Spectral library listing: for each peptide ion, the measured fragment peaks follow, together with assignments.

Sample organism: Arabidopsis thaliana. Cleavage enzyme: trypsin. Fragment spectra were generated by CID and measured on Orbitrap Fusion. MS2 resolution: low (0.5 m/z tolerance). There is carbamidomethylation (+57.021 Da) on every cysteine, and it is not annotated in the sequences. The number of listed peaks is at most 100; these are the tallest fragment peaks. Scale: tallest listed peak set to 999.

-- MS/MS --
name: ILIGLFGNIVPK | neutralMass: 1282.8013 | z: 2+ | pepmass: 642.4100
#mz	RA	Ion
244.05	499	y2
336.18	291
343.06	343	y3
378.10	161
395.78	242
410.92	189
474.32	174
476.90	232
477.28	243
510.34	567	b5
510.73	225
526.79	171
527.97	169
528.78	297
529.48	663	y10(2+)
529.85	283
530.92	285
532.47	195
533.43	174
543.89	148
544.62	321
552.82	179
566.38	226
566.95	176
570.44	256	y5
572.32	160
576.87	155
578.33	351
579.22	459
580.61	252
586.15	216
589.32	253
593.55	188
600.34	158
600.99	225
603.80	182
604.47	696
607.76	287
609.67	289
610.83	147
611.64	564
612.47	180
614.43	170
616.42	388
620.85	441
621.31	278
623.41	336
624.03	999
624.82	606
625.21	555
626.38	463
627.41	326
630.23	439
630.73	465
631.09	626
632.60	455
633.13	761
633.71	792	parent-H2O(2+)
651.36	165
657.38	190	b6
661.71	246
664.39	207
674.28	384
690.58	156
692.64	320
697.39	178
714.59	260
724.39	277
736.01	272
738.97	199
745.79	457
746.53	230
764.79	183
765.26	194
767.01	233
774.49	155	y7
774.82	201
795.78	717
796.37	336
798.64	174
813.09	237
838.56	225
840.91	172
845.54	179
856.35	217
858.25	157
879.94	279
880.91	169
902.25	159
905.97	156
941.59	493	b9
944.55	232	y9
950.96	170
982.11	260
991.11	149
1012.60	219
1040.56	905	b10
1041.09	299
1041.58	536
1057.70	156	y10
How sure: near certain, 99%